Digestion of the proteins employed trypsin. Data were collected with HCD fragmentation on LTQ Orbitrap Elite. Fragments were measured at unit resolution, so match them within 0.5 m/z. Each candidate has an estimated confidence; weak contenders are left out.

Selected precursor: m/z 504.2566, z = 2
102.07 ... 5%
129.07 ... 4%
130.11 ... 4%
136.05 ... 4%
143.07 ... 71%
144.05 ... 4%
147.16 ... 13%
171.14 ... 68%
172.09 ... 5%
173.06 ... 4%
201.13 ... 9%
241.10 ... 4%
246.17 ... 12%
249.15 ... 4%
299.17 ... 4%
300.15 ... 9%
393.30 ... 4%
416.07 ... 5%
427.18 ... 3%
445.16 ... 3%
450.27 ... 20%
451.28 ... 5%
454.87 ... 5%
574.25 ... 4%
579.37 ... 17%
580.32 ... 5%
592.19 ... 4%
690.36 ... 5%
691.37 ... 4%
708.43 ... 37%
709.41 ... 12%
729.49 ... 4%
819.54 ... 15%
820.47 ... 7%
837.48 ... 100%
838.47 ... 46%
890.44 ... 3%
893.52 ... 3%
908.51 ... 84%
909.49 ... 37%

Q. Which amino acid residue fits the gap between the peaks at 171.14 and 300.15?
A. The spacing of 129.01 matches glutamate (E), whose residue mass is 129.04.

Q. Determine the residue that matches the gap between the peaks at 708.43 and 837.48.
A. The distance between the peaks is 129.05, which fits the residue mass of glutamate (E), 129.04.

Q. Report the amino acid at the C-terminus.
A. Lysine, symbol K.

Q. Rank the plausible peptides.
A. VAEEEGFVK
Assignment confidence: 99%

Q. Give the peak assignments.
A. 837.48 y7; 908.51 y8; 143.07 a2; 171.14 b2; 838.47 y7 iso1; 909.49 y8 iso1; 708.43 y6; 450.27 y4; 579.37 y5; 819.54 y7-H2O; 147.16 y1; 246.17 y2; 709.41 y6 iso1; 300.15 b3; 454.87 y8 2+; 580.32 y5 iso1; 690.36 y6-H2O; 451.28 y4 iso1; 130.11 y1-NH3; 129.07 y1-H2O; 393.30 y3; 890.44 y8-H2O